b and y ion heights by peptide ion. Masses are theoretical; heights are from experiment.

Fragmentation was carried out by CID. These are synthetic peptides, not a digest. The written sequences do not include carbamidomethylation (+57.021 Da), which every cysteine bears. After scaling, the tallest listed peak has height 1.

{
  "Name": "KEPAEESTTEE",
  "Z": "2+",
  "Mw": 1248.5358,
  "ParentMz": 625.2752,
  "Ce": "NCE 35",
  "masses": [258.145, 277.103, 278.142, 355.198, 378.151, 426.235, 479.198, 487.227, 551.749, 555.277, 566.230, 684.320, 695.273, 771.352, 824.316, 872.400, 895.353, 973.447, 992.405, 1102.490],
  "heights": [0.090, 0.120, 0.010, 0.010, 0.120, 0.110, 0.110, 0.040, 0.770, 0.430, 0.310, 0.520, 0.280, 0.160, 0.120, 0.350, 0.010, 0.550, 1.000, 0.710],
  "annotation": ["b2", "y2", "b5²⁺", "b3", "y3", "b4", "y4", "b9²⁺", "b10²⁺", "b5", "y5", "b6", "y6", "b7", "y7", "b8", "y8", "b9", "y9", "b10"]
}

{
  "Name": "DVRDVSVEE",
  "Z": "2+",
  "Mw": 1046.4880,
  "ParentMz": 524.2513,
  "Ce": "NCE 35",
  "masses": [148.060, 215.103, 277.103, 371.204, 376.171, 386.203, 450.725, 463.203, 466.738, 486.231, 585.299, 672.331, 677.299, 771.400, 833.400, 900.442],
  "heights": [0.010, 0.020, 0.250, 0.040, 0.060, 0.020, 0.340, 0.170, 0.030, 0.030, 0.280, 0.130, 0.030, 1.000, 0.060, 0.650],
  "annotation": ["y1", "b2", "y2", "b3", "y3", "b7²⁺", "b8²⁺", "y4", "y8²⁺", "b4", "b5", "b6", "y6", "b7", "y7", "b8"]
}

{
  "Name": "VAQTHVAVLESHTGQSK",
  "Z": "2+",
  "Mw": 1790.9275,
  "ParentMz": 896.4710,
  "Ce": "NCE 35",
  "masses": [400.219, 419.225, 437.207, 520.273, 537.278, 636.346, 657.331, 687.362, 696.865, 707.383, 715.873, 744.363, 747.389, 779.902, 806.452, 811.418, 823.418, 846.937, 873.406, 919.536, 986.490, 1048.579, 1085.559, 1135.611, 1156.596, 1255.664, 1272.670, 1373.717, 1392.723, 1430.739, 1493.771, 1558.797],
  "heights": [0.010, 0.050, 0.020, 0.140, 0.200, 0.500, 0.090, 0.040, 0.110, 0.300, 0.020, 0.350, 0.140, 0.200, 0.390, 0.070, 0.090, 0.070, 0.310, 0.180, 0.580, 0.280, 0.330, 0.080, 1.000, 0.440, 0.070, 0.060, 0.140, 0.020, 0.060, 0.030],
  "annotation": ["b4", "y4", "y8²⁺", "y5", "b5", "b6", "y6", "b13²⁺", "y13²⁺", "b7", "b14²⁺", "y7", "y14²⁺", "b15²⁺", "b8", "y15²⁺", "b16²⁺", "y16²⁺", "y8", "b9", "y9", "b10", "y10", "b11", "y11", "y12", "b12", "b13", "y13", "b14", "y14", "b15"]
}

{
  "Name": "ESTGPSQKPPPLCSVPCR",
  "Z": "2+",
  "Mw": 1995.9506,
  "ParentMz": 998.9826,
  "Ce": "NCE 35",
  "masses": [432.202, 472.204, 543.265, 591.792, 618.303, 655.839, 687.294, 763.384, 778.333, 811.911, 815.389, 840.421, 891.418, 912.442, 934.461, 988.470, 1085.523, 1182.576, 1310.671, 1565.763],
  "heights": [0.050, 0.010, 0.010, 0.020, 0.020, 0.020, 0.020, 0.030, 0.020, 0.020, 0.040, 0.040, 0.060, 0.020, 0.070, 0.020, 0.070, 1.000, 0.070, 0.030],
  "annotation": ["y3", "b5", "y9²⁺", "y10²⁺", "y5", "y11²⁺", "b7", "y13²⁺", "y6", "y14²⁺", "b8", "y15²⁺", "y7", "b9", "y17²⁺", "y8", "y9", "y10", "y11", "b15"]
}

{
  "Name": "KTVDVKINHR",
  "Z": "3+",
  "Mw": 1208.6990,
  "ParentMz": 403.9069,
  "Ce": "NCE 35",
  "masses": [175.119, 213.614, 270.156, 312.178, 334.204, 383.738, 392.750, 426.221, 441.251, 444.245, 490.785, 518.301, 539.305, 541.309, 543.314, 671.409],
  "heights": [0.062, 0.021, 0.052, 0.021, 0.031, 1.000, 0.229, 0.094, 0.042, 0.281, 0.156, 0.052, 0.073, 0.354, 0.021, 0.010],
  "annotation": ["y1", "y3²⁺", "y4²⁺", "y2", "y5²⁺", "y6²⁺", "b7²⁺", "y3", "y7²⁺", "b4", "y8²⁺", "b9²⁺", "y4", "y9²⁺", "b5", "b6"]
}

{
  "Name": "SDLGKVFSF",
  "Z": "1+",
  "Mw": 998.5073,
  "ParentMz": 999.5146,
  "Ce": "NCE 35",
  "masses": [316.150, 373.172, 499.255, 501.267, 600.335, 627.350, 684.372, 747.404, 797.456, 834.436],
  "heights": [0.030, 0.090, 0.010, 0.340, 0.930, 0.070, 0.120, 1.000, 0.980, 0.770],
  "annotation": ["b3", "b4", "y4", "b5", "b6", "y5", "y6", "b7", "y7", "b8"]
}

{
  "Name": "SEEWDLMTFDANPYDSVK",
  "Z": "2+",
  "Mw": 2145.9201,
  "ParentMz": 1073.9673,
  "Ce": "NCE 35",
  "masses": [333.213, 346.124, 448.240, 532.204, 578.269, 611.304, 628.793, 647.231, 694.314, 708.356, 760.315, 822.399, 891.355, 893.436, 901.409, 965.930, 992.403, 1008.463, 1030.451, 1139.471, 1155.532, 1254.498, 1256.579, 1325.535, 1387.620, 1439.578, 1500.704, 1615.731, 1699.694, 1814.721],
  "heights": [0.040, 0.030, 0.080, 0.040, 0.030, 0.060, 0.110, 0.040, 0.020, 0.680, 0.190, 0.580, 0.310, 0.330, 0.170, 0.070, 0.260, 0.890, 0.070, 0.190, 0.680, 0.100, 1.000, 0.220, 0.520, 0.260, 0.170, 0.100, 0.060, 0.040],
  "annotation": ["y3", "b3", "y4", "b4", "y10²⁺", "y5", "y11²⁺", "b5", "y12²⁺", "y6", "b6", "y7", "b7", "y8", "y15²⁺", "y16²⁺", "b8", "y9", "y17²⁺", "b9", "y10", "b10", "y11", "b11", "y12", "b12", "y13", "y14", "b14", "b15"]
}

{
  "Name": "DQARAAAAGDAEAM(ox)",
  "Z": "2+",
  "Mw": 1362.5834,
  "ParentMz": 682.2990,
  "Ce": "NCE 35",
  "masses": [237.090, 315.130, 366.133, 378.193, 437.170, 471.231, 499.736, 542.268, 552.197, 560.756, 564.257, 599.776, 609.218, 613.305, 624.786, 751.293, 755.379, 812.401, 822.330, 893.367, 927.428, 998.465, 1049.468, 1120.505, 1127.508, 1198.545],
  "heights": [0.310, 0.020, 0.060, 0.020, 0.210, 0.130, 0.020, 0.120, 0.170, 0.020, 0.150, 0.390, 0.740, 0.590, 0.360, 0.410, 1.000, 0.210, 0.090, 0.110, 0.350, 0.350, 0.060, 0.010, 0.540, 0.650],
  "annotation": ["y2", "b3", "y3", "b8²⁺", "y4", "b4", "b11²⁺", "b5", "y5", "y12²⁺", "b12²⁺", "b13²⁺", "y6", "b6", "y13²⁺", "y8", "b8", "b9", "y9", "y10", "b10", "b11", "y11", "y12", "b12", "b13"]
}

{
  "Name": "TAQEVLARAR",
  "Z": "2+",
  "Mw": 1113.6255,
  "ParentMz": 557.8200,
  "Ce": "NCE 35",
  "masses": [173.092, 175.119, 246.156, 293.693, 301.151, 343.227, 402.257, 407.748, 430.193, 470.764, 471.778, 473.294, 507.296, 529.262, 586.378, 642.346, 685.447, 713.383, 814.489, 869.484, 940.521, 942.548],
  "heights": [0.090, 0.330, 0.220, 0.080, 0.120, 1.000, 0.150, 0.100, 0.410, 0.060, 0.810, 0.330, 0.370, 0.300, 0.360, 0.080, 0.300, 0.050, 0.160, 0.290, 0.440, 0.050],
  "annotation": ["b2", "y1", "y2", "y5²⁺", "b3", "y6²⁺", "y3", "y7²⁺", "b4", "b9²⁺", "y8²⁺", "y4", "y9²⁺", "b5", "y5", "b6", "y6", "b7", "y7", "b8", "b9", "y8"]
}

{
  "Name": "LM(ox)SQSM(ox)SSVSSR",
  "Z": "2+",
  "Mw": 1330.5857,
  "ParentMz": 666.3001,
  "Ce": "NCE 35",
  "masses": [261.127, 262.151, 348.159, 349.183, 448.251, 476.217, 535.283, 536.240, 563.249, 609.758, 622.315, 710.285, 769.351, 797.317, 856.383, 884.349, 983.417, 984.441, 1070.449, 1071.474, 1157.481],
  "heights": [0.240, 0.110, 0.050, 0.420, 0.240, 0.080, 0.140, 0.130, 0.030, 0.160, 0.240, 0.040, 0.140, 0.040, 0.420, 0.070, 0.150, 0.180, 0.040, 1.000, 0.020],
  "annotation": ["b2", "y2", "b3", "y3", "y4", "b4", "y5", "y10²⁺", "b5", "y11²⁺", "y6", "b6", "y7", "b7", "y8", "b8", "b9", "y9", "b10", "y10", "b11"]
}

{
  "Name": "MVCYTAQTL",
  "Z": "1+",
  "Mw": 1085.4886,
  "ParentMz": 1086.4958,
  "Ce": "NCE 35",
  "masses": [391.147, 533.293, 554.210, 655.258, 696.356, 726.295, 854.354, 856.387, 955.455],
  "heights": [0.040, 0.050, 0.040, 0.180, 0.050, 0.410, 0.700, 0.210, 1.000],
  "annotation": ["b3", "y5", "b4", "b5", "y6", "b6", "b7", "y7", "y8"]
}